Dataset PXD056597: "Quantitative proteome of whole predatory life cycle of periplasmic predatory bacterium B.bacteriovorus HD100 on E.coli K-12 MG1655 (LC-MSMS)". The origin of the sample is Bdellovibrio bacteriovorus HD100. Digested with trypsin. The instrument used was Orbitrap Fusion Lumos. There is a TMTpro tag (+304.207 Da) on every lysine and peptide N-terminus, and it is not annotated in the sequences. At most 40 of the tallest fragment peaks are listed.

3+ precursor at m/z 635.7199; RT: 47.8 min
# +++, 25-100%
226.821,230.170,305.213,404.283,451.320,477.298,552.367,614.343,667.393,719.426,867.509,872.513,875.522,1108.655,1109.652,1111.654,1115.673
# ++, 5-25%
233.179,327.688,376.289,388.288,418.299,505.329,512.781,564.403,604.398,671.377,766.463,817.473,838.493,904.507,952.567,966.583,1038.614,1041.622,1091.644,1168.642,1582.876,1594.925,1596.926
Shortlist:
1. KTDATTDLK - confident
Elemental formula: C65[13C]21H148N14[15N]6O26 | Monoisotopic mass: 1904.1400 Da | Precursor mass error: -1.1 ppm | Matched intensity: 18% | Backbone bonds with an ion: 4 of 8 | Protein match: Hypothetical transmembrane ptotein yneE (yneE, Q6MLK6) | Organism: Bdellovibrio bacteriovorus | Neutral mass: 1904.138 Da | Order not fixed by the main ion series: T2-D3, A4-D7
Assignments: y(1) 451.320 | y(2) 564.403 | y(6) 952.567 | y(8) 1168.642 | b(3)(2+) 477.298 | b(7)(2+) 671.377 | b(5)-NH3 1108.655 | tag ion 305.213